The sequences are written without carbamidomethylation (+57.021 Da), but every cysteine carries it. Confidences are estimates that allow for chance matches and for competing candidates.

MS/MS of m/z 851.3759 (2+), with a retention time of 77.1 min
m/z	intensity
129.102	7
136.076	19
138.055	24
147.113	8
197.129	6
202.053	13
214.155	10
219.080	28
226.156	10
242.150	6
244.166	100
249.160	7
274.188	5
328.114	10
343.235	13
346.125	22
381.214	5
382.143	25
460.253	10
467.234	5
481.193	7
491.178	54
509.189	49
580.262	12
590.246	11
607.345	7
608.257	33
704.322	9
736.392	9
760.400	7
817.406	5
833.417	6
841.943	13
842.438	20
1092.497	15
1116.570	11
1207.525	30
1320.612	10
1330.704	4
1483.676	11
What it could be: {"AM[Oxidation]YIDGW[Dioxidation]IEDGEVR": "90%"}
Modified residues: oxidation on M2 and dioxidation on W7
Molecular formula: C73H108N18O27S
Calculated monoisotopic mass: 1700.7352 Da
Precursor error: +1.2 ppm
Cleavages seen: 8 of 13
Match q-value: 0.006
Precursor neutral mass: 1700.737 Da
Fragment matches: 274.188 -> y2+, 460.253 -> y4+, 704.322 -> y6+, 817.406 -> y7+, 1092.497 -> y9+, 1207.525 -> y10+, 1320.612 -> y11+, 1483.676 -> y12+, 219.080 -> b2+, 382.143 -> b3+, 136.076 -> imm(Y)

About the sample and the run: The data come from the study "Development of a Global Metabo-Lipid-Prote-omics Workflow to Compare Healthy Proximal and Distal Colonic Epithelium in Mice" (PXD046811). Derived from Mus musculus. The sample: genotype: wild type; health: healthy. enzyme=trypsin. Peptides were fragmented with HCD and the spectra were recorded on Q Exactive HF-X.